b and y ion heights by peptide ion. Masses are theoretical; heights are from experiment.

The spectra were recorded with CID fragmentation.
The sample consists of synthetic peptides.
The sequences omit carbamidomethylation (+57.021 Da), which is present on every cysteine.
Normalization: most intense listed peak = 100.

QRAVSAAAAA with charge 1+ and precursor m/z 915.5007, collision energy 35
285.167 / 13 [b2]
356.204 / 7 [b3]
455.272 / 10 [b4]
461.235 / 3 [y6]
542.305 / 14 [b5]
560.304 / 3 [y7]
613.342 / 18 [b6]
631.341 / 3 [y8]
684.379 / 30 [b7]
755.416 / 50 [b8]
787.442 / 30 [y9]
826.453 / 100 [b9]

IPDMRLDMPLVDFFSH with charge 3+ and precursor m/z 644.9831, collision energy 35
211.144 / 3 [b2]
243.109 / 4 [y2]
390.177 / 3 [y3]
421.215 / 10 [b7++]
481.243 / 34 [y8++]
486.736 / 7 [b8++]
535.262 / 18 [b9++]
537.246 / 13 [y4]
546.763 / 6 [y9++]
591.804 / 12 [b10++]
613.313 / 3 [b5]
652.273 / 18 [y5]
698.852 / 13 [b12++]
726.397 / 1 [b6]
738.869 / 1 [y12++]
751.341 / 30 [y6]
772.386 / 3 [b13++]
804.389 / 7 [y13++]
841.424 / 7 [b7]
845.920 / 10 [b14++]
861.903 / 42 [y14++]
864.425 / 9 [y7]
889.436 / 4 [b15++]
910.429 / 100 [y15++]
961.478 / 13 [y8]
972.464 / 21 [b8]
1069.517 / 4 [b9]
1092.518 / 4 [y9]
1182.601 / 3 [b10]

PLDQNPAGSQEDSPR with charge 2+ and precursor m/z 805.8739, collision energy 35
272.172 / 3 [y2]
326.171 / 6 [b3]
359.204 / 15 [y3]
454.230 / 8 [b4]
474.231 / 4 [y4]
522.241 / 2 [y10++]
568.273 / 15 [b5]
603.273 / 5 [y5]
665.325 / 2 [b6]
700.805 / 3 [y13++]
731.332 / 8 [y6]
736.362 / 4 [b7]
757.348 / 2 [y14++]
793.384 / 2 [b8]
818.364 / 10 [y7]
875.385 / 26 [y8]
880.416 / 2 [b9]
946.422 / 7 [y9]
1008.474 / 3 [b10]
1043.475 / 100 [y10]
1137.517 / 3 [b11]
1157.518 / 18 [y11]
1252.544 / 18 [b12]
1285.577 / 5 [y12]
1339.576 / 2 [b13]
1400.604 / 8 [y13]

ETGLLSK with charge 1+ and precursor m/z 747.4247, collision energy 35
231.098 / 1 [b2]
234.145 / 22 [y2]
288.119 / 8 [b3]
347.229 / 64 [y3]
401.203 / 31 [b4]
460.313 / 21 [y4]
514.287 / 48 [b5]
517.334 / 42 [y5]
601.319 / 30 [b6]
618.382 / 100 [y6]

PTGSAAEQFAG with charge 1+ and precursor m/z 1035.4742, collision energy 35
414.198 / 3 [b5]
422.203 / 1 [y4]
485.235 / 16 [b6]
551.246 / 2 [y5]
614.278 / 40 [b7]
622.283 / 3 [y6]
693.320 / 4 [y7]
742.337 / 64 [b8]
780.352 / 3 [y8]
837.374 / 10 [y9]
889.405 / 91 [b9]
938.421 / 4 [y10]
960.442 / 100 [b10]

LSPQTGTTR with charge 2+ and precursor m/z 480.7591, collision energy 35
201.123 / 3 [b2]
380.701 / 100 [y7++]
424.217 / 2 [y8++]
434.236 / 1 [y4]
535.283 / 1 [y5]
760.395 / 8 [y7]

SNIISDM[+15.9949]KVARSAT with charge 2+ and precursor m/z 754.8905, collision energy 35
315.166 / 68 [b3]
428.250 / 26 [b4]
434.236 / 24 [y4]
440.239 / 6 [y8++]
497.753 / 4 [y9++]
502.758 / 1 [b9++]
505.273 / 56 [y5]
515.282 / 9 [b5]
538.276 / 8 [b10++]
541.269 / 20 [y10++]
597.811 / 37 [y11++]
604.341 / 40 [y6]
616.327 / 50 [b11++]
630.309 / 20 [b6]
654.353 / 19 [y12++]
659.843 / 11 [b12++]
695.361 / 58 [b13++]
711.375 / 4 [y13++]
732.436 / 22 [y7]
777.345 / 5 [b7]
879.472 / 87 [y8]
905.440 / 6 [b8]
994.499 / 25 [y9]
1004.508 / 32 [b9]
1075.545 / 42 [b10]
1081.531 / 100 [y10]
1194.615 / 33 [y11]
1231.646 / 2 [b11]
1307.699 / 2 [y12]

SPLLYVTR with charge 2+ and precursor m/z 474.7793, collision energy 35
175.119 / 3 [y1]
185.092 / 7 [b2]
276.167 / 9 [y2]
298.176 / 26 [b3]
375.235 / 21 [y3]
382.737 / 22 [y6++]
411.260 / 30 [b4]
431.263 / 16 [y7++]
538.298 / 100 [y4]
574.324 / 11 [b5]
651.382 / 45 [y5]
673.392 / 6 [b6]
764.466 / 23 [y6]
774.440 / 2 [b7]

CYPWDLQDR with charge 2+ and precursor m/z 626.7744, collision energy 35
290.146 / 1 [y2]
324.101 / 20 [b2]
418.204 / 3 [y3]
421.154 / 2 [b3]
465.227 / 28 [y7++]
531.289 / 8 [y4]
546.759 / 1 [y8++]
607.233 / 2 [b4]
646.315 / 6 [y5]
722.260 / 4 [b5]
832.395 / 3 [y6]
835.344 / 1 [b6]
929.448 / 100 [y7]
963.403 / 1 [b7]

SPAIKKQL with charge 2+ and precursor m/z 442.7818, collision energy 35
132.102 / 3 [y1]
185.092 / 19 [b2]
256.129 / 23 [b3]
260.160 / 9 [y2]
313.205 / 5 [b6++]
315.221 / 3 [y5++]
350.739 / 62 [y6++]
369.213 / 24 [b4]
377.235 / 100 [b7++]
388.255 / 16 [y3]
399.266 / 75 [y7++]
497.308 / 8 [b5]
516.350 / 32 [y4]
625.403 / 25 [b6]
629.434 / 30 [y5]
700.472 / 32 [y6]
753.462 / 8 [b7]

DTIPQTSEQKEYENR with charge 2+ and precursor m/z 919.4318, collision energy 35
289.162 / 1 [y2]
418.204 / 1 [y3]
581.268 / 6 [y4]
642.297 / 2 [y10++]
710.310 / 4 [y5]
754.852 / 100 [y12++]
811.394 / 6 [y13++]
838.405 / 3 [y6]
861.918 / 14 [y14++]
966.464 / 4 [y7]
1095.506 / 3 [y8]
1182.539 / 6 [y9]
1257.596 / 2 [b11]
1283.586 / 7 [y10]
1411.645 / 1 [y11]
1508.698 / 10 [y12]
1549.702 / 2 [b13]

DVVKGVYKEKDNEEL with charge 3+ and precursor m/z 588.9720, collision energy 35
215.103 / 9 [b2]
261.145 / 2 [y2]
314.171 / 3 [b3]
442.266 / 1 [b4]
502.748 / 4 [y8++]
504.230 / 4 [y4]
509.782 / 2 [b9++]
573.830 / 18 [b10++]
598.356 / 6 [b6]
631.343 / 16 [b11++]
662.325 / 14 [y11++]
688.364 / 5 [b12++]
726.372 / 17 [y12++]
747.352 / 4 [y6]
752.886 / 36 [b13++]
761.419 / 7 [b7]
775.907 / 50 [y13++]
817.407 / 100 [b14++]
876.395 / 8 [y7]
889.514 / 2 [b8]

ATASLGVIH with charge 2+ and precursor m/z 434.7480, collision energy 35
156.077 / 1 [y1]
173.092 / 11 [b2]
269.161 / 3 [y2]
313.187 / 2 [y6++]
331.161 / 4 [b4]
348.706 / 4 [y7++]
368.229 / 5 [y3]
399.229 / 5 [y8++]
425.251 / 100 [y4]
444.245 / 10 [b5]
501.267 / 2 [b6]
538.335 / 10 [y5]
600.335 / 2 [b7]
625.367 / 15 [y6]
696.404 / 34 [y7]